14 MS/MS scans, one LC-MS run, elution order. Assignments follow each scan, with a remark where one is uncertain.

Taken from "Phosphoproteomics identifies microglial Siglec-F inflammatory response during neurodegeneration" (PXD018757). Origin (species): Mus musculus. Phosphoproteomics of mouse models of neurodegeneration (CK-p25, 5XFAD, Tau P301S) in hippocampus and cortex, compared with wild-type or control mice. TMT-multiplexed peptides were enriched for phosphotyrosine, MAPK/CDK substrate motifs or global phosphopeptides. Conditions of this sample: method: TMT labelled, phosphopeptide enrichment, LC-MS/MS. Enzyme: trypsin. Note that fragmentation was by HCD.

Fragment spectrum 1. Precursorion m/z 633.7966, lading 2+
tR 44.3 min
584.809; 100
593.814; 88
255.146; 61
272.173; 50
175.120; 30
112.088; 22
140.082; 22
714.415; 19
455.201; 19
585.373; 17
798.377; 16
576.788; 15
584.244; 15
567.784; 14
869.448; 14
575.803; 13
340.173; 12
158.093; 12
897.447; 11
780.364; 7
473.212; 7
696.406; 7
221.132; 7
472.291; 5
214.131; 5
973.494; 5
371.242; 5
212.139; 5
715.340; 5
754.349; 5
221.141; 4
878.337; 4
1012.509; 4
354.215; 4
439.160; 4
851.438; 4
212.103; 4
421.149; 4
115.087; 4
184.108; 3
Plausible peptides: no reliable match

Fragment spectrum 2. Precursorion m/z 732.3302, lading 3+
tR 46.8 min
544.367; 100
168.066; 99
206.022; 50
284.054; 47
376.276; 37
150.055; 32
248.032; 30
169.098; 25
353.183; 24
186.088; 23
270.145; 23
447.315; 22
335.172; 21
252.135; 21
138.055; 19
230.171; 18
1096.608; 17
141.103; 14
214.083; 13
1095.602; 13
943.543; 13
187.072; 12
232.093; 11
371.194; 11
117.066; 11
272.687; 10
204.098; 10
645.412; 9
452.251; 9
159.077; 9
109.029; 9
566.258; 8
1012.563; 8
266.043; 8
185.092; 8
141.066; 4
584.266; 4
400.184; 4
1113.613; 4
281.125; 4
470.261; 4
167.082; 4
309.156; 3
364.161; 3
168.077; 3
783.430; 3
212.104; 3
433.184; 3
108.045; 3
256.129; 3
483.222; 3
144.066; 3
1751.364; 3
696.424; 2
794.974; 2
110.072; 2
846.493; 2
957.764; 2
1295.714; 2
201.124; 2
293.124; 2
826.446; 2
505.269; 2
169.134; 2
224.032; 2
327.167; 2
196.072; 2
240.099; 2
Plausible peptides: no peptide assigned

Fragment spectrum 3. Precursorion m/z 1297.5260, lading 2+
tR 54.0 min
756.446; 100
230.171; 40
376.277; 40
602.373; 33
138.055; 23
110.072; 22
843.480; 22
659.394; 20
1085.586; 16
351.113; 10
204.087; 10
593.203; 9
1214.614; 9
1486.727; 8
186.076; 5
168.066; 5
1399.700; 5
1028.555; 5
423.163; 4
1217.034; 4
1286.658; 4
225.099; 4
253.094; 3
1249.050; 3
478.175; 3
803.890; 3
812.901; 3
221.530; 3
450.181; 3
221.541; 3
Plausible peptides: no peptide assigned

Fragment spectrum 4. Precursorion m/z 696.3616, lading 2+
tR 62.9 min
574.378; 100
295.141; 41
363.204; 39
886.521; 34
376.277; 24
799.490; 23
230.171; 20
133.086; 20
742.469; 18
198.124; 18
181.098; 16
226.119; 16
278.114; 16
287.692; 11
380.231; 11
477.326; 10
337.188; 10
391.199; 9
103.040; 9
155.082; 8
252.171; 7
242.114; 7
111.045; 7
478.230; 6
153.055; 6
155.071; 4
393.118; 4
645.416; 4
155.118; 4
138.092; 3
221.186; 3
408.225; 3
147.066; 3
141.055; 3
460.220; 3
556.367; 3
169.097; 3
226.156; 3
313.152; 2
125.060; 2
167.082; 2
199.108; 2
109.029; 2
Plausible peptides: unidentified

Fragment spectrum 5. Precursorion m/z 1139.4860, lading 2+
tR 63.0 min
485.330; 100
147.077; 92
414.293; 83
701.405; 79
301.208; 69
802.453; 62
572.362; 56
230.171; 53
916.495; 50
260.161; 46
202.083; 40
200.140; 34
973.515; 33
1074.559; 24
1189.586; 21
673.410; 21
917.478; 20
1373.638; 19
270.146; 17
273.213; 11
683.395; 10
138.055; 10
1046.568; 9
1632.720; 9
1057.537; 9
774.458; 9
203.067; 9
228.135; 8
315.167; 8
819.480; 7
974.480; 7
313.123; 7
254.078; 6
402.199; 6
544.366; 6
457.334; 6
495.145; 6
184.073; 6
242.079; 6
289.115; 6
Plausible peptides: unassigned

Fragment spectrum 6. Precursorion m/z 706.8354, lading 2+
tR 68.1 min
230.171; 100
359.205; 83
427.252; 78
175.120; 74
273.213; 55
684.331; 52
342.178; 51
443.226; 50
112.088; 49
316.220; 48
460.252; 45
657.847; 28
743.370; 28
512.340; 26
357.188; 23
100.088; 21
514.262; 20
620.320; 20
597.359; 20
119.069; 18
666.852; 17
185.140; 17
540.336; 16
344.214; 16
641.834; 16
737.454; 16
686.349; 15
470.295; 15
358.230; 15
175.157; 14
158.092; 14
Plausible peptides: no peptide assigned

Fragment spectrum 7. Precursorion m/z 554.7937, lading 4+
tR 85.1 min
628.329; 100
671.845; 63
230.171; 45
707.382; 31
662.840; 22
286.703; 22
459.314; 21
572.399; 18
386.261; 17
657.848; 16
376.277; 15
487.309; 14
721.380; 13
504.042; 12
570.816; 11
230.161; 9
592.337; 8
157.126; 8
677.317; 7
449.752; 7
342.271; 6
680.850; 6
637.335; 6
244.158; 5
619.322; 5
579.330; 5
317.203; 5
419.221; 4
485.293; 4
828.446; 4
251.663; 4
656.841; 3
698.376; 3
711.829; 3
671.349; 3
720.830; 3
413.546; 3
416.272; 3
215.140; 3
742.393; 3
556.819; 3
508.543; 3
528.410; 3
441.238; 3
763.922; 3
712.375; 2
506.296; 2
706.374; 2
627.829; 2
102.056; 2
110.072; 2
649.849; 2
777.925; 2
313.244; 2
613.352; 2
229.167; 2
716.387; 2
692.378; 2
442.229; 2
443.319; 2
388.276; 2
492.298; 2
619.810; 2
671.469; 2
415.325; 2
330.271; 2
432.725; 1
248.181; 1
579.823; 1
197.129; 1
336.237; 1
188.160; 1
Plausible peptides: unassigned

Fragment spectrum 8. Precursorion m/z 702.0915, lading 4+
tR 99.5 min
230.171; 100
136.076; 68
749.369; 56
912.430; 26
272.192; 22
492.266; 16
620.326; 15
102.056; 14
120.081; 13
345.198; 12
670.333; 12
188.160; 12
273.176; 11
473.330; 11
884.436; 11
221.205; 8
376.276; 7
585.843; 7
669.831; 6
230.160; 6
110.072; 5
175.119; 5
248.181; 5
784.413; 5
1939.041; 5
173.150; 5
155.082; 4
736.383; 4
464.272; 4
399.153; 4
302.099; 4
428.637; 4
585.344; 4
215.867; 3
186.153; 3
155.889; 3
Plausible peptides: unknown

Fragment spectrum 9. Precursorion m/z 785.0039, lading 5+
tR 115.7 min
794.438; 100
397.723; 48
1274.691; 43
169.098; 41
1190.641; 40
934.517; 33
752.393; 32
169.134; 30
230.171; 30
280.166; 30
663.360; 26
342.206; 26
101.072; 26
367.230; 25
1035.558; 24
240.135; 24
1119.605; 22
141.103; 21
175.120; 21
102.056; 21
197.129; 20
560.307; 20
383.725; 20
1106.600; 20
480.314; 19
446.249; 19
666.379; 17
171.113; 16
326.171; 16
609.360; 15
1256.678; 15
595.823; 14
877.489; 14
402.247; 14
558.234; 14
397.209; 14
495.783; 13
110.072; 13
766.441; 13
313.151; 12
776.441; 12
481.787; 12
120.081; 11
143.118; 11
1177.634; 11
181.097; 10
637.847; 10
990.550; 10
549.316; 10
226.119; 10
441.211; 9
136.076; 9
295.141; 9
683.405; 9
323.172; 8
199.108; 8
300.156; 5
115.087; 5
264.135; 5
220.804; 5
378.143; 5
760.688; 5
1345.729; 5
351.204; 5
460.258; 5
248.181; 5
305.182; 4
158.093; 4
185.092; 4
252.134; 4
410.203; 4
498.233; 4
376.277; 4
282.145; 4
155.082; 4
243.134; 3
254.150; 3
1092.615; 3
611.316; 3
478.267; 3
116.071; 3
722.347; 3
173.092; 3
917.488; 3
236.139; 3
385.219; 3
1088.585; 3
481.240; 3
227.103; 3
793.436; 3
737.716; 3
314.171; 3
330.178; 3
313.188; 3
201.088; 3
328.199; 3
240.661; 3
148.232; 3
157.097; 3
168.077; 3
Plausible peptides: no reliable match

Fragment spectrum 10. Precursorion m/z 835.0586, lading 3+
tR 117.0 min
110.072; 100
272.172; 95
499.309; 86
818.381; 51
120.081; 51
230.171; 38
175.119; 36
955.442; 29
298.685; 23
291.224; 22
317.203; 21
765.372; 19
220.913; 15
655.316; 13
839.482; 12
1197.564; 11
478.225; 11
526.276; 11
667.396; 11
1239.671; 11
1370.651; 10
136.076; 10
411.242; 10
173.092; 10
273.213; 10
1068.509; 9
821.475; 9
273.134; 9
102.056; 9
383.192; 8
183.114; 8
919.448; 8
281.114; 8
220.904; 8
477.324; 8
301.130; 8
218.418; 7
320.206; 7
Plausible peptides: not identified

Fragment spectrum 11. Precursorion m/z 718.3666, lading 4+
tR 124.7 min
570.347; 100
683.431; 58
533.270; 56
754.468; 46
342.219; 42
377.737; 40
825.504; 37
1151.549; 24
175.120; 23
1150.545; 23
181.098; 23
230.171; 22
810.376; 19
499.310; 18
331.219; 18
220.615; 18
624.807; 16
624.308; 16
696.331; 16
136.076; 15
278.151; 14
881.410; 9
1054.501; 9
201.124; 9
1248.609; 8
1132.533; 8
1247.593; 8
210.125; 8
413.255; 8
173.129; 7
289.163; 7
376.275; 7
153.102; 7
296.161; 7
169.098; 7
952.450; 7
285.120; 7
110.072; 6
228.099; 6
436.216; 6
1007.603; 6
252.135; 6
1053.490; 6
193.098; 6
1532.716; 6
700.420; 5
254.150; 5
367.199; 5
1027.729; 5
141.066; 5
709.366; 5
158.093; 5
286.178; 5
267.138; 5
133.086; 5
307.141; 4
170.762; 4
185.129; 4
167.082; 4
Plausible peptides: no reliable match

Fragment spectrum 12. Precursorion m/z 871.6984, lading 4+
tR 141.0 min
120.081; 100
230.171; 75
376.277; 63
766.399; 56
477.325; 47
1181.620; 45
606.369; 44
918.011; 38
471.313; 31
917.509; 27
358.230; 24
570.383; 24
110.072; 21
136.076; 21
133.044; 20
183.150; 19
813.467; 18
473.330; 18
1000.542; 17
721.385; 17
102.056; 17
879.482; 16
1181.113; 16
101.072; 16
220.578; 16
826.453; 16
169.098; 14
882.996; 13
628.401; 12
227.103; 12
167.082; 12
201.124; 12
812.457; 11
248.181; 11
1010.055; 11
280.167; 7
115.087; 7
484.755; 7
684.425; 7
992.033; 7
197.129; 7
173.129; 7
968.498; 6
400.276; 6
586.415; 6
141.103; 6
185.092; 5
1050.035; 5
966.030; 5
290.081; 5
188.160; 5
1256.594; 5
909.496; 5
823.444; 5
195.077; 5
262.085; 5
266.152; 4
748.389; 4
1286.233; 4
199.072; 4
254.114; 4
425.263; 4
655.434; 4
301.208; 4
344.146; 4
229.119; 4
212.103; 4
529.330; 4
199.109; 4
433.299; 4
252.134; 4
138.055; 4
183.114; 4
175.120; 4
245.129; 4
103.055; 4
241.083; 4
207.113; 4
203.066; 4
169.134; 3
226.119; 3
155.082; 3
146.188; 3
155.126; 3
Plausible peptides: no confident match

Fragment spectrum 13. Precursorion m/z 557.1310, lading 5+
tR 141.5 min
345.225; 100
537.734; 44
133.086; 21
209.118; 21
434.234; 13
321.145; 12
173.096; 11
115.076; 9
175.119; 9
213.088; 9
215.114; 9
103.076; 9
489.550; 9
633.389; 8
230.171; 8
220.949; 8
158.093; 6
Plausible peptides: unidentified

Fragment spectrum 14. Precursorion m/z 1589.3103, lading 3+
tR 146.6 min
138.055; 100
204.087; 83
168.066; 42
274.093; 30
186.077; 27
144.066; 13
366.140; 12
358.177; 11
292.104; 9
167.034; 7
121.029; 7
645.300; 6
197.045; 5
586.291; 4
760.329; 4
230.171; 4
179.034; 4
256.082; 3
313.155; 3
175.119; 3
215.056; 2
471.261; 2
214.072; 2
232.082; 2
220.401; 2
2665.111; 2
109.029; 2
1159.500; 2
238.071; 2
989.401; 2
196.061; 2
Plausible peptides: unknown